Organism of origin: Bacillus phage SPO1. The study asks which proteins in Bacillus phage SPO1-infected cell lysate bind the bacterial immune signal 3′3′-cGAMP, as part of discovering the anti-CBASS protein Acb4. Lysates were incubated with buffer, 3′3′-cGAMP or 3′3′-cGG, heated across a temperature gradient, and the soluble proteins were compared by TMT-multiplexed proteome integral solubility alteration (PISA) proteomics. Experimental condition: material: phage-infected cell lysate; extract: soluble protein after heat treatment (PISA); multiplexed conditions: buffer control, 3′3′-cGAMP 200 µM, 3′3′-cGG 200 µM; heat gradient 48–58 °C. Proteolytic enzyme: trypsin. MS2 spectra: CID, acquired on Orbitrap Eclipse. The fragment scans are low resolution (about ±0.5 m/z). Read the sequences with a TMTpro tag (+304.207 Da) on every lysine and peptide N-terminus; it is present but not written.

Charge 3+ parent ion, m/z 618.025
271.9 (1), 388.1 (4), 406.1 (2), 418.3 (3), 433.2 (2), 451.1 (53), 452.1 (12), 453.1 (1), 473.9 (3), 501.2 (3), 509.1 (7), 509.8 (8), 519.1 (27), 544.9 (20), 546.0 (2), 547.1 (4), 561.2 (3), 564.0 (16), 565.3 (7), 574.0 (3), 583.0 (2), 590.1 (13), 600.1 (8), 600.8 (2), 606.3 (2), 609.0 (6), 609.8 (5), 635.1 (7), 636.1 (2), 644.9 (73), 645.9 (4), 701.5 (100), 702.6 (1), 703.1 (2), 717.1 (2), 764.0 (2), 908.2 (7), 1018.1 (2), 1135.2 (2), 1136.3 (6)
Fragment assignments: y1 +K at 451.1; y2 +L at 564.0; y3 +A at 635.1; y5 2+ +AE at 418.3; b7 2+ at 509.1; b8 2+ +A at 544.9; b9 2+ +E at 609.0; b10 2+ +A at 644.9; b11 2+ +L at 701.5; y2-NH3 at 547.1; b9-H2O 2+ at 600.1; y1 isotope at 452.1; y3 isotope at 636.1
What it could be: {"DINADLAAEALK": "99%"}
Modified residues: only the fixed ones
Molecular formula: C69[13C]14H140N16[15N]4O26
Explained intensity: 73%
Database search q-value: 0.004
Order taken from the database: D1-A7